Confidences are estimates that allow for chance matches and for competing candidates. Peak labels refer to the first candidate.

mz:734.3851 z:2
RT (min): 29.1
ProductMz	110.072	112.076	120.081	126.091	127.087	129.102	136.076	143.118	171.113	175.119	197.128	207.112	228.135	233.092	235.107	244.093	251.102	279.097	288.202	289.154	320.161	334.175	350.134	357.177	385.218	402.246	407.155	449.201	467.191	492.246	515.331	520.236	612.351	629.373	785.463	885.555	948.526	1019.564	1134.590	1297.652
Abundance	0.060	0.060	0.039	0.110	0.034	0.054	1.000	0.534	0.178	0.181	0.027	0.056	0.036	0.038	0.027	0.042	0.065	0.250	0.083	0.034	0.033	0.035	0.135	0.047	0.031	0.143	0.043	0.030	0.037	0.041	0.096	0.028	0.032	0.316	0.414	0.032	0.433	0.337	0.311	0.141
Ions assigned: 136.076 (imm. Y), 143.118 (a2), 171.113 (b2), 175.119 (y1), 207.112 (internal AY-CO), 228.135 (internal NL), 235.107 (internal AY), 251.102 (internal YD-CO), 279.097 (internal YD), 288.202 (y2), 320.161 (internal YK(fo)), 334.175 (b3), 350.134 (internal YDA), 385.218 (y3-NH3), 402.246 (y3), 449.201 (b4), 492.246 (a5), 515.331 (y4), 520.236 (b5), 612.351 (y5-NH3), 629.373 (y5), 785.463 (y6), 948.526 (y7), 1019.564 (y8), 1134.590 (y9), 1297.652 (y10)
First choice: GIYDAYK(fo)NLNLR
Conf.: probable, 90%
Modified residues: formylation on K7
Calculated mass: 1466.7518 Da
Mass error: +2.6 ppm
Intensity explained: 88%
Bonds covered: 10 of 11
Protein match: Fumarate hydratase class I (fumB, Q9FBN4)
Position in protein: 135-146
Precursor neutral mass: 1466.756 Da
Residues whose order the peaks leave open: G1-I2

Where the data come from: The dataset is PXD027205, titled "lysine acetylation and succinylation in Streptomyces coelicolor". Sample origin: Streptomyces coelicolor. Sample details: strain: M145; material: mycelium cells; medium: TSB with 50 mM glucose; time: log phase, 2 days. Proteins were cut into peptides with trypsin. Fragmentation by HCD; spectra measured on Q Exactive HF-X.